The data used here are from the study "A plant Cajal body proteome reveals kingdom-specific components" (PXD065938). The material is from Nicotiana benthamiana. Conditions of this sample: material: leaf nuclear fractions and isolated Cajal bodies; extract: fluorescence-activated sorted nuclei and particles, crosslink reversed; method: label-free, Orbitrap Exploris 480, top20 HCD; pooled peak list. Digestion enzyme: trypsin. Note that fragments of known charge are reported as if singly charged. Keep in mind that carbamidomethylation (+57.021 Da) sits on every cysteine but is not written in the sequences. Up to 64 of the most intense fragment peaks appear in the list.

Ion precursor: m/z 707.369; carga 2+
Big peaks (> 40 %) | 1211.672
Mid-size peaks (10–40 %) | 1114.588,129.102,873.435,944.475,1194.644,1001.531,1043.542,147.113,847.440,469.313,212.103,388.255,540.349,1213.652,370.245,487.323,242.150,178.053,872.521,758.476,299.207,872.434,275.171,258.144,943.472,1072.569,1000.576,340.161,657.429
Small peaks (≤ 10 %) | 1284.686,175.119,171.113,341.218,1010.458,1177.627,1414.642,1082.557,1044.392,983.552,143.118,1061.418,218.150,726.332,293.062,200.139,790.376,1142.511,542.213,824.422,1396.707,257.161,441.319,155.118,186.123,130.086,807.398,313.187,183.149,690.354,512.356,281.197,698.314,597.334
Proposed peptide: SDPNQNTGIVIQK
Chance of being right: 0.99
Modifications: none
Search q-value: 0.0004
Stretches of unproven order: S1-D2, P3-N4, G8-I9
Peak labels: 1211.672 y(11) | 129.102 y(1)-H2O | 1194.644 y(11)-NH3 | 147.113 y(1) | 469.313 y(4)-H2O | 388.255 y(3) | 370.245 y(3)-H2O | 487.323 y(4) | 872.521 y(8) | 758.476 y(7) | 275.171 y(2) | 258.144 y(2)-NH3 | 1000.576 y(9) | 340.161 internal PNQ | 657.429 y(6) | 341.218 internal VIQ | 983.552 y(9)-NH3 | 257.161 y(2)-H2O | 130.086 y(1)-NH3 | 597.334 y(11)-H2O²⁺